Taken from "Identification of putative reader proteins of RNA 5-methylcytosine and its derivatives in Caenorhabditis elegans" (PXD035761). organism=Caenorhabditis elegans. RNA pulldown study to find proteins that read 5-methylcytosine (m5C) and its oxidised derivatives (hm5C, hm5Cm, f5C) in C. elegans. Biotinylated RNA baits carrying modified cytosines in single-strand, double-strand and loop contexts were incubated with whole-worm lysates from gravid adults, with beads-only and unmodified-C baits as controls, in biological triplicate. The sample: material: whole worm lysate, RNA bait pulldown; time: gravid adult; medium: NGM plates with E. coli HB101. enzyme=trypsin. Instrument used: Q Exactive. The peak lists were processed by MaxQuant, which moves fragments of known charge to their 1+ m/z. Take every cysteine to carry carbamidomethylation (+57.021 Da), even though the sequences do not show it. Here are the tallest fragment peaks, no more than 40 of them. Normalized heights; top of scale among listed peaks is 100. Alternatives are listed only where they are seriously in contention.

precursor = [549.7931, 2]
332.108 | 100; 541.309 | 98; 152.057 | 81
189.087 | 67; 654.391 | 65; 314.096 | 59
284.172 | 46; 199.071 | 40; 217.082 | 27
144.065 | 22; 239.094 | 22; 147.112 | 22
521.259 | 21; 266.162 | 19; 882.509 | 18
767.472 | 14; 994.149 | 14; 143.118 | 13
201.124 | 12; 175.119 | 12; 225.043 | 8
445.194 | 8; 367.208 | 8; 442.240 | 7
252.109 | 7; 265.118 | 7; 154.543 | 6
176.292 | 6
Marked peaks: 147.112: y1 +K; 284.172: y2 +H; 541.309: y5 +GSI; 654.391: y6 +L; 767.472: y7 +L; 882.509: y8 +D; 217.082: b2 +DT; 332.108: b3 +D; 445.194: b4 +L; 266.162: y2-18; 199.071: b2-18; 314.096: b3-18; 189.087: a2; 201.124: internal-SI
Proposed sequence: DTDLLGSIHK, near certain
Monoisotopic mass: 1097.5717 Da; Mass error: -0.0 ppm; Bonds covered: 6 of 9; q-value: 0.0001; From protein: TOG domain-containing protein (gcn-1, B3CJ34); Protein positions: 1384-1393; Taxon: Caenorhabditis elegans; Precursor neutral mass: 1097.572 Da